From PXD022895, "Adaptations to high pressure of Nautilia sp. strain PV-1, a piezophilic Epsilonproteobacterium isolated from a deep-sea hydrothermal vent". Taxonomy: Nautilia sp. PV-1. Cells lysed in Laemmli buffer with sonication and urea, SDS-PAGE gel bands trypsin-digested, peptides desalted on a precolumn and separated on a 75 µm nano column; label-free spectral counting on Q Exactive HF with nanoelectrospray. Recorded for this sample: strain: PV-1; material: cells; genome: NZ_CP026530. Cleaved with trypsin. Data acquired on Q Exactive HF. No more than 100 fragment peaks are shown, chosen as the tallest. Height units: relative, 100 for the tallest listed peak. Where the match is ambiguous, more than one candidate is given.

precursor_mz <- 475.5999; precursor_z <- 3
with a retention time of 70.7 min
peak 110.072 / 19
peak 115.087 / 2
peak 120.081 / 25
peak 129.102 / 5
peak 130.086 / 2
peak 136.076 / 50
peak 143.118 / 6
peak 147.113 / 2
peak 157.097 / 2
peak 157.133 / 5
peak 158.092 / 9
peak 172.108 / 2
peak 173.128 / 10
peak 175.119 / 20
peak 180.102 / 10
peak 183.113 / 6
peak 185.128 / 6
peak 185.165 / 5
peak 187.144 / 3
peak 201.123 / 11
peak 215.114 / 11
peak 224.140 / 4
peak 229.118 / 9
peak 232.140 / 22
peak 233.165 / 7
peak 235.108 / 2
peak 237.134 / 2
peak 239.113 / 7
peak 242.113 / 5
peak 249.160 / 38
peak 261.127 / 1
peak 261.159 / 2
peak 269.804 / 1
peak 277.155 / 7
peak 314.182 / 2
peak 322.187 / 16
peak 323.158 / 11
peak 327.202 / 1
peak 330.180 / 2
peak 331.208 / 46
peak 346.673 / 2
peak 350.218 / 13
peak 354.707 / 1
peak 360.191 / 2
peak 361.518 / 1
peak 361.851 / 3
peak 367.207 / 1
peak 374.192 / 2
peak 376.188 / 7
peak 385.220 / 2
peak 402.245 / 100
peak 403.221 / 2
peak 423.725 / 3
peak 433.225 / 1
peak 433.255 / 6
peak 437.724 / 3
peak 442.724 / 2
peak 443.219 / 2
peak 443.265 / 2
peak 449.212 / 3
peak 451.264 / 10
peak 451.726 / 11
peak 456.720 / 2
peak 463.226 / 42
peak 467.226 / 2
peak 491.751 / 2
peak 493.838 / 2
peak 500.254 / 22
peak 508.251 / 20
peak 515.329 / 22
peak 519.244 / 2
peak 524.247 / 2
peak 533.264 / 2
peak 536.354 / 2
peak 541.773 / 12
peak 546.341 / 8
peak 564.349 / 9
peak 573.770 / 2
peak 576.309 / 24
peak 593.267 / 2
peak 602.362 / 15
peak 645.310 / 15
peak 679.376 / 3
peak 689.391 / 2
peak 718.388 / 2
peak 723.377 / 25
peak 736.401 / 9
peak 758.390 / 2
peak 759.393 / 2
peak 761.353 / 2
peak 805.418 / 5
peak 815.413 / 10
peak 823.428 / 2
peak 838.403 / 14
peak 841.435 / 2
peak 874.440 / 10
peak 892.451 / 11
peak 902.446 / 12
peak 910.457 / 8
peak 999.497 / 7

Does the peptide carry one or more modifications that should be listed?
Yes. Modification list: deamidation on N6.

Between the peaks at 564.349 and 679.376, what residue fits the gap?
The gap comes to 115.027. The residue that fits is asparagine (N) with deamidation, residue mass 115.027.

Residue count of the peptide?
It contains 14 residues.

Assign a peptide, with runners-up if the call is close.
LVHTLN[+0.9840]GSSLAVGR 0.99

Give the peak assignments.
402.245  y4
331.208  y3
515.329  y5
232.140  y2
175.119  y1
110.072  H immonium
602.362  y6
350.218  b3
892.451  b9-H2O
215.114  y2-NH3
451.264  b4
564.349  b5
736.401  b7
158.092  y1-NH3
546.341  b5-H2O
910.457  b9
433.255  b4-H2O
805.418  b8-H2O
185.165  a2
679.376  b6
823.428  b8
385.220  y4-NH3
467.226  int(HTLN[+0.9840])
314.182  y3-NH3
689.391  y7
718.388  b7-H2O
536.354  a5
360.191  b7-NH3++

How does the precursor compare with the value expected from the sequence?
Calculation gives m/z 475.6001, hence an error of -0.3 ppm.